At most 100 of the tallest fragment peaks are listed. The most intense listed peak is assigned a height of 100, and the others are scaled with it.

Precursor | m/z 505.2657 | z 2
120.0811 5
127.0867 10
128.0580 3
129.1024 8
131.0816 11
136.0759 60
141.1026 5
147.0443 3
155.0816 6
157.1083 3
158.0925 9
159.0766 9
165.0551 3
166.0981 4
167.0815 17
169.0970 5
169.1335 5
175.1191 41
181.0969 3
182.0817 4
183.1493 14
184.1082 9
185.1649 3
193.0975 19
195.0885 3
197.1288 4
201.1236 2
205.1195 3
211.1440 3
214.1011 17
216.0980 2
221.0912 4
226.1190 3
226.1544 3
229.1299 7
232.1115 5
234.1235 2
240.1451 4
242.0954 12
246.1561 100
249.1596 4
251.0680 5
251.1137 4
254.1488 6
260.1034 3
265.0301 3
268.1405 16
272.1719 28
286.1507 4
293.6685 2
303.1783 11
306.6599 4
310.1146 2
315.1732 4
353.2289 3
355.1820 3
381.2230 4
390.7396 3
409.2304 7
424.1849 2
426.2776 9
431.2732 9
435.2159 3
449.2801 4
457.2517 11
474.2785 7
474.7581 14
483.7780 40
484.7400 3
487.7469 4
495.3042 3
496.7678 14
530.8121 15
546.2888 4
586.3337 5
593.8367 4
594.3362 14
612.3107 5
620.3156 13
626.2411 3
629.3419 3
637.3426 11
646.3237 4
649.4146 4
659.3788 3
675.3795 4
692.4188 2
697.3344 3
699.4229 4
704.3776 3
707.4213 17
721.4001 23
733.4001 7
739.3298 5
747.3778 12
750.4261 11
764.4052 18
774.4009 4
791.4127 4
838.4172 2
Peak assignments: Y immonium = 136.0759, y1-H2O = 157.1083, y1-NH3 = 158.0925, y1 = 175.1191, a2 = 232.1115, b2-H2O = 242.0954, b2 = 260.1034, y2-NH3 = 286.1507, y2 = 303.1783, b3-H2O = 355.1820, y3-NH3 = 457.2517, y3 = 474.2785, y4-NH3 = 620.3156, y4 = 637.3426, y5-NH3 = 733.4001, y5 = 750.4261
Peptide call: QMLYK[Carbamyl]QR [strong]
Mods: carbamylation on K5
Molecular formula: C43H72N14O12S
Cleavages seen: 5 of 6
Source protein: Propionyl-CoA carboxylase alpha chain, mitochondrial (PTSG_01139, F2U0X4)
Taxon: Salpingoeca rosetta
Order not fixed by the main ion series: Q1-M2

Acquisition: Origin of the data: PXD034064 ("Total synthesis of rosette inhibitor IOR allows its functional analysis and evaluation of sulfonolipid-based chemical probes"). The proteins underwent trypsin digestion.